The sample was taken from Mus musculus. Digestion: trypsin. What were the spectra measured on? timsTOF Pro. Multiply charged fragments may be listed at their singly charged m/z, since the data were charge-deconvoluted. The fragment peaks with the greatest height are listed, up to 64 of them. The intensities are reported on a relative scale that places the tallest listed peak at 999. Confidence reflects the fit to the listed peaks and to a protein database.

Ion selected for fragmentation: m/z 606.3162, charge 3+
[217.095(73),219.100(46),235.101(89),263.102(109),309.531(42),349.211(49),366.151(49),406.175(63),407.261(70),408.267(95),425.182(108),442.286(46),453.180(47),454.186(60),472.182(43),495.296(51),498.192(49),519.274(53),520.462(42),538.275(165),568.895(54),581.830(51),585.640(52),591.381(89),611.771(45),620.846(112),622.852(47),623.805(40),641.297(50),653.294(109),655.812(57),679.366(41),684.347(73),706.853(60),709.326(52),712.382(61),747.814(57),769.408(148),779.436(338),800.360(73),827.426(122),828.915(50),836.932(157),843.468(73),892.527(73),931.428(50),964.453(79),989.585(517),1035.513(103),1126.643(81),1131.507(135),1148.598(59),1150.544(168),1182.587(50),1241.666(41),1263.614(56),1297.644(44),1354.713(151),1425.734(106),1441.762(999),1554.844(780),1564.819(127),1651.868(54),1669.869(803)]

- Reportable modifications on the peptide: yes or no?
  No, nothing to report.

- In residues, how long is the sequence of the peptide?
  The peptide has 16 residues.

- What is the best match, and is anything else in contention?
  FDLSNNHPLGMAIFLK
Confidence: near certain

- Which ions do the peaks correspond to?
  b2	263.102
internal NNH	366.151
b7-NH3++	406.175
y3	407.261
internal SNNH	453.180
y9++	495.296
y5	591.381
y11++	620.846
y13-H2O++	712.382
y14-NH3++	769.408
y8	892.527
y9	989.585
y10	1126.643
y12	1354.713
y13	1441.762
y14	1554.844
y15-H2O	1651.868
y15	1669.869